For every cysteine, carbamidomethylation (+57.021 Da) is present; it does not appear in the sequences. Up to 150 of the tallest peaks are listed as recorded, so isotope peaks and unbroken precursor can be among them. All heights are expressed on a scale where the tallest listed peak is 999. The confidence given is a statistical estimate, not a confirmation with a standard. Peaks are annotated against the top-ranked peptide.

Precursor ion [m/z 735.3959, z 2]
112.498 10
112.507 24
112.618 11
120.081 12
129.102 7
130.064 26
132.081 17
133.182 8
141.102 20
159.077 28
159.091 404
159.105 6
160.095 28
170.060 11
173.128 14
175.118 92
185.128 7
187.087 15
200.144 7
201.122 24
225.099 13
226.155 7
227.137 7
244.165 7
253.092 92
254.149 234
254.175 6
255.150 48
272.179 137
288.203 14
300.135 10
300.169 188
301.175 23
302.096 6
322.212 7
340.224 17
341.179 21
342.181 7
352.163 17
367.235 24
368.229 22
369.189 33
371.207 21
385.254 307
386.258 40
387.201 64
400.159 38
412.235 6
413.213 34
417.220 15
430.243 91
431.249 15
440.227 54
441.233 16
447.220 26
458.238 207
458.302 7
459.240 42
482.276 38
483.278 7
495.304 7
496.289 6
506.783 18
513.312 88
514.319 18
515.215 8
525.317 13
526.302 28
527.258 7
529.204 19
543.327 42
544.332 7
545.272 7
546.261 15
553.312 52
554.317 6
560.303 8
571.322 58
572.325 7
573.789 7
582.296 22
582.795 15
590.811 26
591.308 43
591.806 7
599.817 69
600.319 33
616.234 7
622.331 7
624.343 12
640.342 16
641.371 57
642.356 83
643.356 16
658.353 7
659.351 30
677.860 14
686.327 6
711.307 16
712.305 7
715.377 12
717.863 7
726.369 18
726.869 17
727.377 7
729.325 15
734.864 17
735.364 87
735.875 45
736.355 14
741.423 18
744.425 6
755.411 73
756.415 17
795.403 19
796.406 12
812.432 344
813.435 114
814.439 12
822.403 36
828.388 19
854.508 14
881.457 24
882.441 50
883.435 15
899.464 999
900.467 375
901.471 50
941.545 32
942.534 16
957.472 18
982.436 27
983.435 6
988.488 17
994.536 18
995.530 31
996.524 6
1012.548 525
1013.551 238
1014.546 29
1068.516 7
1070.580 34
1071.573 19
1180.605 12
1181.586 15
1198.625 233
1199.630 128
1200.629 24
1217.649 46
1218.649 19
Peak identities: 159.077 is b2, 159.091 is imm(W), 160.095 is imm(W) iso1, 173.128 is int. SI-CO, 175.118 is y1, 201.122 is int. SI, 244.165 is a3, 254.149 is b3-H2O, 255.150 is b3-H2O iso1, 288.203 is y2, 300.169 is int. IW, 301.175 is int. IW iso1, 368.229 is y3-NH3, 369.189 is int. SIW-H2O, 385.254 is y3, 386.258 is y3 iso1, 387.201 is int. SIW, 430.243 is a4, 431.249 is a4 iso1, 440.227 is b4-H2O, 441.233 is b4-H2O iso1, 458.238 is b4, 459.240 is b4 iso1, 495.304 is y4-H2O, 496.289 is y4-NH3, 506.783 is y9²⁺, 513.312 is y4, 514.319 is y4 iso1, 543.327 is a5, 544.332 is a5 iso1, 553.312 is b5-H2O, 554.317 is b5-H2O iso1, 571.322 is b5, 572.325 is b5 iso1, 590.811 is y10-H2O²⁺, 591.308 is y10-NH3²⁺, 591.806 is y10-NH3²⁺ iso1, 599.817 is y10²⁺, 600.319 is y10²⁺ iso1, 624.343 is y5-NH3, 640.342 is b6-H2O, 641.371 is y5, 658.353 is b6, 715.377 is b7, 755.411 is y6, 756.415 is y6 iso1, 795.403 is y7-NH3, 796.406 is y7-NH3 iso1, 812.432 is y7, 813.435 is y7 iso1, 814.439 is y7 iso2, 881.457 is y8-H2O, 882.441 is y8-NH3, 899.464 is y8, 900.467 is y8 iso1, 901.471 is y8 iso2, 957.472 is b9, 994.536 is y9-H2O, 995.530 is y9-NH3, 1012.548 is y9, 1013.551 is y9 iso1, 1014.546 is y9 iso2, 1068.516 is b10-NH3, 1198.625 is y10, 1199.630 is y10 iso1, 1200.629 is y10 iso2
Best hit: ASIWLSGNQQPLR (confident, 99%)
Modifications: none; Formula: C65H104N20O19; Calculated monoisotopic mass: 1468.7787 Da; Error: -1.0 ppm; Explained intensity: 78%; Cleavages seen: 11 of 12; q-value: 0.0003; Observed mass: 1468.777 Da; Order taken from the database: A1-S2

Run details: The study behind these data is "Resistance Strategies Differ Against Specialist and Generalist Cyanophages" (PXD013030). Experimental condition: organism: Synechococcus; treatment: cyanophage infection. Digestion protease: trypsin. Recorded with HCD fragmentation (instrument: Q Exactive).